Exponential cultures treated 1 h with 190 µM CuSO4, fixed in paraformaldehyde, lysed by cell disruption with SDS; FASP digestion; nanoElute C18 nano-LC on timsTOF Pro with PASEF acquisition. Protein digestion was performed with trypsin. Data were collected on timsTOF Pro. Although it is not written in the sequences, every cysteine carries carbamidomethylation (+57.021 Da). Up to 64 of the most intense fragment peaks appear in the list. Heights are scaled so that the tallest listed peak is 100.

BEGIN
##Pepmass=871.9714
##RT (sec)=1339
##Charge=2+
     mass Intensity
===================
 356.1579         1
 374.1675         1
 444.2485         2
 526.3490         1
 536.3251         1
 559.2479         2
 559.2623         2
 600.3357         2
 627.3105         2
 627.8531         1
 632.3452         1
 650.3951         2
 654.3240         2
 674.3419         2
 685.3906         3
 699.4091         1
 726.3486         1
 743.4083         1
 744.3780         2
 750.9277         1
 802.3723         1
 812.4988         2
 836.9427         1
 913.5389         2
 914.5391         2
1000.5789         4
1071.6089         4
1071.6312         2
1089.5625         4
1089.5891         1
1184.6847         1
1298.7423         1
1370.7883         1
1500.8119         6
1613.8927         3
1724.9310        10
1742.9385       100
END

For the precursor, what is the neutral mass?
Take the m/z, subtract 1.00728, multiply what remains by 2, and you get 1741.928 Da.

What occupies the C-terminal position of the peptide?
The residue is lysine (K).

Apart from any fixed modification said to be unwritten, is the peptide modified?
None to report.

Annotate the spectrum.
mz,ion
444.2485,y4
600.3357,y5
699.4091,y6
812.4988,y7
913.5389,y8
1000.5789,y9
1071.6089,y10
1184.6847,y11
1298.7423,y12
685.3906,y13 2+
1500.8119,y14
750.9277,y14 2+
1613.8927,y15
374.1675,b3
559.2479,b5
356.1579,b3-H2O
654.3240,b6-H2O
726.3486,b7-NH3
1742.9385,prec

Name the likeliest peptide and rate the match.
EIMANLASTIVRPEAK
Confidence: confident

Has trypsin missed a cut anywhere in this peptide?
No.